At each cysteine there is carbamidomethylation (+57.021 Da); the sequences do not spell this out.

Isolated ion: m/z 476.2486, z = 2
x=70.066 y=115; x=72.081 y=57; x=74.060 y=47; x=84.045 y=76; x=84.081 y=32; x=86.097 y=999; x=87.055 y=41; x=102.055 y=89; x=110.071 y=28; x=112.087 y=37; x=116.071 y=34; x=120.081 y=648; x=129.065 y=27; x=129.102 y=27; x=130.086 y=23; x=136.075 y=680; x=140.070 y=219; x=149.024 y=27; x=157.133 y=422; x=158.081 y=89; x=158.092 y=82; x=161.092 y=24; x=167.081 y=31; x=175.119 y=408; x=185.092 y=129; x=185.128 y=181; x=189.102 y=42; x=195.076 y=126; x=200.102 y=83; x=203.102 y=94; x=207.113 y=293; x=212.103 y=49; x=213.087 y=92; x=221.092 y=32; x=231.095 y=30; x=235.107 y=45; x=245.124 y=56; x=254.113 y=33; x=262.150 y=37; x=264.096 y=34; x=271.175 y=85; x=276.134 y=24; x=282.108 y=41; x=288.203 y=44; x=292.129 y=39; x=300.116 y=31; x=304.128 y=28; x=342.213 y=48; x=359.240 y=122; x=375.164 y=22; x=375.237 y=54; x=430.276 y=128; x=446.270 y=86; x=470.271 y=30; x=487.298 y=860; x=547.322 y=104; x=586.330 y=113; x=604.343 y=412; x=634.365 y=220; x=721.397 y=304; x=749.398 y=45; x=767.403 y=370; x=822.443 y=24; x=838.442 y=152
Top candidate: ETSFGAALR (confident, 99%)
Modifications: none | Chemical formula: C41H66N12O14 | Error: +0.5 ppm | Bonds covered: 8 of 8 | Organism: Schistosoma mansoni | Observed mass: 950.483 Da
Ion assignments:
m/z 86.097: immonium L/I
m/z 487.298: y5
m/z 120.081: immonium F
m/z 157.133: int AL-CO
m/z 175.119: y1
m/z 721.397: y7
m/z 207.113: int SF-CO
m/z 634.365: y6
m/z 185.128: int AL
m/z 430.276: y4
m/z 359.240: y3
m/z 203.102: a2
m/z 213.087: b2-H2O
m/z 102.055: a1
m/z 271.175: y2-NH3
m/z 200.102: int GAA
m/z 158.092: y1-NH3
m/z 84.045: immonium E-H2O
m/z 342.213: y3-NH3
m/z 74.060: immonium T
m/z 235.107: int SF
m/z 288.203: y2
m/z 292.129: int SFG
m/z 112.087: immonium R-NH3
m/z 300.116: b3-H2O
m/z 231.095: b2
m/z 470.271: y5-NH3
m/z 129.065: int GA
m/z 822.443: y8
m/z 276.134: int FGA

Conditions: The sample material stems from Schistosoma mansoni. Sample conditions: material: male head; time: adult, 45 days after mouse infection; sex: male. Protease used: trypsin.